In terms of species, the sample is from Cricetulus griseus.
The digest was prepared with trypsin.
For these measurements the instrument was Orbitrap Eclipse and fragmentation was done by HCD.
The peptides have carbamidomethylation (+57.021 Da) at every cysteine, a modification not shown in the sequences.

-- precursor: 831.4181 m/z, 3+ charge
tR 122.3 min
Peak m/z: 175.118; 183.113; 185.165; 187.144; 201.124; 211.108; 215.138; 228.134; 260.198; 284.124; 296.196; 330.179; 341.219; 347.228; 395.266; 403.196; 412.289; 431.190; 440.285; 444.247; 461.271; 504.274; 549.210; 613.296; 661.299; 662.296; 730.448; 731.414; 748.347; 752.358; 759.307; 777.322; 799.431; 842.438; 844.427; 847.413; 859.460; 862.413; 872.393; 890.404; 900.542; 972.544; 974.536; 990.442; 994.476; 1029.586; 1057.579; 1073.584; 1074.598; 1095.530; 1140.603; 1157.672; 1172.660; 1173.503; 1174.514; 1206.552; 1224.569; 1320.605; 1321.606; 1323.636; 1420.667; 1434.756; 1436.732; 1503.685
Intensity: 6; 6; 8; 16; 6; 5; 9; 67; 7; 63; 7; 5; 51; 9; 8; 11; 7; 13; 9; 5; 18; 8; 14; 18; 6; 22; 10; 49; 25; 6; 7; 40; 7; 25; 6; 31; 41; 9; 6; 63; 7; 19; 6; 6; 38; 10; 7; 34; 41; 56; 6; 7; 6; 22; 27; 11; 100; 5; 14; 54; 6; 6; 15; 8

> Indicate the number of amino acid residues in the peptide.
The peptide is 23 residues long.

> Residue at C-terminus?
Lysine, symbol K.

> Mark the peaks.
260.20 → y2
284.12 → int PAD
347.23 → y3
431.19 → int PADF
444.25 → y4-NH3
461.27 → y4
549.21 → b5
662.30 → b6
759.31 → b7-H2O
777.32 → b7
842.44 → y8-NH3
859.46 → y8
862.41 → a8
872.39 → b8-H2O
890.40 → b8
972.54 → y9
1073.58 → y10
1172.66 → y11
1434.76 → y13

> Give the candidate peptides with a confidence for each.
PGACYIDIPADFVTLQGNVNSIK - confident, 99%

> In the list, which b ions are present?
b5, b6, b7 and b8.

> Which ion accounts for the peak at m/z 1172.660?
m/z 1172.660 corresponds to y11, i.e. the last 11 residues (VTLQGNVNSIK), charge 1+.